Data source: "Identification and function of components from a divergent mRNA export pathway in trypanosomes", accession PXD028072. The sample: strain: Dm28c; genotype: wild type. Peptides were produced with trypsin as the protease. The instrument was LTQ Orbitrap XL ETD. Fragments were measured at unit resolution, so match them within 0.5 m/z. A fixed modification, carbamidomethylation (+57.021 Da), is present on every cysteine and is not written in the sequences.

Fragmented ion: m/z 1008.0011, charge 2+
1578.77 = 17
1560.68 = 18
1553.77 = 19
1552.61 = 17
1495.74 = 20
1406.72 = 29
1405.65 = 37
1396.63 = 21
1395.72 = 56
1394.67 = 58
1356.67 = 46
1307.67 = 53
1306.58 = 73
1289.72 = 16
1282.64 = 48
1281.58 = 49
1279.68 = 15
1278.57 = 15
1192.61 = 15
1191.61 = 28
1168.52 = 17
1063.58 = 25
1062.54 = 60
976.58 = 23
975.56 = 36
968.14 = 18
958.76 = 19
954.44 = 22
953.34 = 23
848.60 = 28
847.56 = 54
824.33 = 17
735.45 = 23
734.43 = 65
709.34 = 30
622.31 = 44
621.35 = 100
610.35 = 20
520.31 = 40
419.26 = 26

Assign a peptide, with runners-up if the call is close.
1. AVEYFVDESQLLTTGTNK - high, 99%

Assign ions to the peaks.
y4 (419.26), y5 (520.31), b5 (610.35), y6 (621.35), y6 M+1 (622.31), b6 (709.34), y7 (734.43), y7 M+1 (735.45), b7 (824.33), y8 (847.56), y8 M+1 (848.60), b8 (953.34), y9 (975.56), y9 M+1 (976.58), y10 (1062.54), y10 M+1 (1063.58), b10 (1168.52), y11 (1191.61), y11 M+1 (1192.61), b11 (1281.58), b11 M+1 (1282.64), y12 (1306.58), y12 M+1 (1307.67), b12 (1394.67), b12 M+1 (1395.72), y13 (1405.65), y13 M+1 (1406.72), b13 (1495.74), b14-H2O (1578.77)

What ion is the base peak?
That peak, m/z 621.35, is y6: the last 6 residues (TTGTNK), charge 1+.

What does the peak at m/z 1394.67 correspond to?
The identity of the m/z 1394.67 peak is b12: the first 12 residues (AVEYFVDESQLL), charge 1+.

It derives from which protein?
Cilia- and flagella-associated protein 52 (TCDM_07459, V5BIZ5), residues 513 to 530.